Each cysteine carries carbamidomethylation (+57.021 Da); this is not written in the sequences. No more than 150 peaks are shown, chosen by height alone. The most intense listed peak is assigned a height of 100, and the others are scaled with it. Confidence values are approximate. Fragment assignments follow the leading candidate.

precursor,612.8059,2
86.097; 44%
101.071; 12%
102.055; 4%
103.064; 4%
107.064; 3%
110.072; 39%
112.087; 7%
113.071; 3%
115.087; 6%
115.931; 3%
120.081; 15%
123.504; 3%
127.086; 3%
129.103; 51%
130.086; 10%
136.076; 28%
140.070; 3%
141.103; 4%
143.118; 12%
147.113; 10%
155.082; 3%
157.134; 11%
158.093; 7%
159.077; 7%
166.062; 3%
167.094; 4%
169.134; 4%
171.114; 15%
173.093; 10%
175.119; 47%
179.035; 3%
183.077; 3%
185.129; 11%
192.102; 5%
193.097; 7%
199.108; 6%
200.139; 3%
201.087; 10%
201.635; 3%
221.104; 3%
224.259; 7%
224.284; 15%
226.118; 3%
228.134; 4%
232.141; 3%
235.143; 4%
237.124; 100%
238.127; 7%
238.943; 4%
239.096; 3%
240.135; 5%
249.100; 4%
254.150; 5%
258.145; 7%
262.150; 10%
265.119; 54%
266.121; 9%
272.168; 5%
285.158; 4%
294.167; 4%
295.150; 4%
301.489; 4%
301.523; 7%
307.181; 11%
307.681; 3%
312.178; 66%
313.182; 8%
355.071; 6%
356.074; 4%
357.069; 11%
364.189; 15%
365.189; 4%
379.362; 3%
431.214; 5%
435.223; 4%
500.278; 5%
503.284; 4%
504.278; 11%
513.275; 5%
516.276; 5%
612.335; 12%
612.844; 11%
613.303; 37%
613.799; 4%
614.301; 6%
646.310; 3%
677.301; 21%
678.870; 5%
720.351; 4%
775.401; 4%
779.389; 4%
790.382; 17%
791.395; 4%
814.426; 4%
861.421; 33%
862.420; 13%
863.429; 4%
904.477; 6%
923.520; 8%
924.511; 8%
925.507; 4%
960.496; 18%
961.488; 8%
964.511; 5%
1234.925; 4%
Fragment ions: 86.10 imm. L/I; 110.07 imm. H; 112.09 imm. R-NH3; 136.08 imm. Y; 143.12 int(VA-CO); 157.13 int(AL-CO); 158.09 y1-NH3; 171.11 int(VA); 175.12 y1; 185.13 int(AL); 237.12 a2; 238.13 a2 isotope; 265.12 b2; 266.12 b2 isotope; 294.17 y2-H2O; 295.15 y2-NH3; 312.18 y2; 313.18 y2 isotope; 364.19 b3; 365.19 b3 isotope; 431.21 y7^2+; 435.22 b4; 677.30 y5; 790.38 y6; 861.42 y7; 862.42 y7 isotope; 863.43 y7 2nd isotope; 960.50 y8
Candidate peptides:
1. TYVALSYDHR (prob. 0.99)
Formula: C55H81N15O17; Error: +3.1 ppm; Share of listed intensity explained: 54%; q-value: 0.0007; From protein: Dihydrolipoamide acetyltransferase component of pyruvate dehydrogenase complex (sucB, A0ABY6I6W8); Protein positions: 569-578; Observed mass: 1223.597 Da

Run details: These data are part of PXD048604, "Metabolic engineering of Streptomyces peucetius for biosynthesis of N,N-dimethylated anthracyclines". The analysed material came from Streptomyces peucetius subsp. caesius. Cleavage enzyme: trypsin. Instrument: Q Exactive HF, HCD.